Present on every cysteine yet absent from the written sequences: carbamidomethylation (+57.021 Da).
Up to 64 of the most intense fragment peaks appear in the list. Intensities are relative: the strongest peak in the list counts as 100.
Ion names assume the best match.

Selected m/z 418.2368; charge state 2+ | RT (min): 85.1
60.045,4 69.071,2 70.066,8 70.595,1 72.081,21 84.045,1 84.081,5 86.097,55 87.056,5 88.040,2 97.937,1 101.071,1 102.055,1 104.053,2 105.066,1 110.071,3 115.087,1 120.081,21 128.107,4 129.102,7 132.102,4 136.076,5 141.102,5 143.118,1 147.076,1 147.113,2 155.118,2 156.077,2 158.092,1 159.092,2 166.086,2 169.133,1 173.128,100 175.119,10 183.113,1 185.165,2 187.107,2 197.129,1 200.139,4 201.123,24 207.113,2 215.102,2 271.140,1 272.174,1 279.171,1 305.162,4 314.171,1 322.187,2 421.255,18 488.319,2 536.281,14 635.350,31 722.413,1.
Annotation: y1 +R at 175.119 | y2 +F at 322.187 | y3 +V at 421.255 | y4 +D at 536.281 | y5 +V at 635.350 | b2 +SI at 201.123 | y1-NH3 at 158.092 | y2-NH3 at 305.162 | b2-H2O at 183.113 | a1 at 60.045 | a2 at 173.128 | VD-CO internal at 187.107 | VD internal at 215.102 | VDV internal at 314.171 | V immonium at 72.081 | L/I immonium at 86.097 | D immonium at 88.040 | F immonium at 120.081
Potential peptides:
1) SIVDVFR, probability 99%
PTMs: none
Theoretical neutral mass: 834.4600 Da
Precursor mass error: -1.1 ppm
Explained intensity: 78%
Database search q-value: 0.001
Protein: Uncharacterized protein (NEMVEDRAFT_v1g100451, A7S119)
Protein positions: 176-182
Species: Nematostella vectensis

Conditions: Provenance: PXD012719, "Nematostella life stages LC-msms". The origin of the sample is Nematostella vectensis. Proteolysis was carried out with trypsin. Acquisition details: instrument Q Exactive, fragmentation HCD.